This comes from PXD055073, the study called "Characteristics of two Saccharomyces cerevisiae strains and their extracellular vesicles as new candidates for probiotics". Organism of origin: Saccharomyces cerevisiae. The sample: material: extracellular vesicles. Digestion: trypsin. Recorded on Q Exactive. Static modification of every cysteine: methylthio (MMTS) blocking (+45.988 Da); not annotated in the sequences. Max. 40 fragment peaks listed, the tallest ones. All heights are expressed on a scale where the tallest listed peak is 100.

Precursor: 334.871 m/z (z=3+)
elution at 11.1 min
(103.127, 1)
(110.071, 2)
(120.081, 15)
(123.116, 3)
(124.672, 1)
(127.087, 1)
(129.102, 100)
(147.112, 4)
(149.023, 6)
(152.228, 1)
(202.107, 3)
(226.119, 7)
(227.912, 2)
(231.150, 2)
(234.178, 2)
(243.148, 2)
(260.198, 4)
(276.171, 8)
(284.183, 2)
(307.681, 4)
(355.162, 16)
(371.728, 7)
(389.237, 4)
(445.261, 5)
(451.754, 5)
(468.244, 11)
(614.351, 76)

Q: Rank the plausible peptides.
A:
- IFKPQEIK, probability 99%

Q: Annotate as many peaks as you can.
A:
- 120.081: Imm-F
- 129.102: y1-H2O
- 147.112: y1
- 226.119: int(PQ)
- 243.148: b2-H2O
- 260.198: y2
- 276.171: int(FK)
- 307.681: b5 2+
- 355.162: int(PQE)
- 371.728: y6 2+
- 389.237: y3
- 445.261: y7 2+
- 468.244: int(PQEI)
- 614.351: y5

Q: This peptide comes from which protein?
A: Proteasome subunit alpha type-3 (PRE9, P23638), residues 229 to 236.

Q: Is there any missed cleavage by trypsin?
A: No missed sites.

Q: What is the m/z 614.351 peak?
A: The m/z 614.351 peak is y5, meaning the last 5 residues (PQEIK), charge 1+.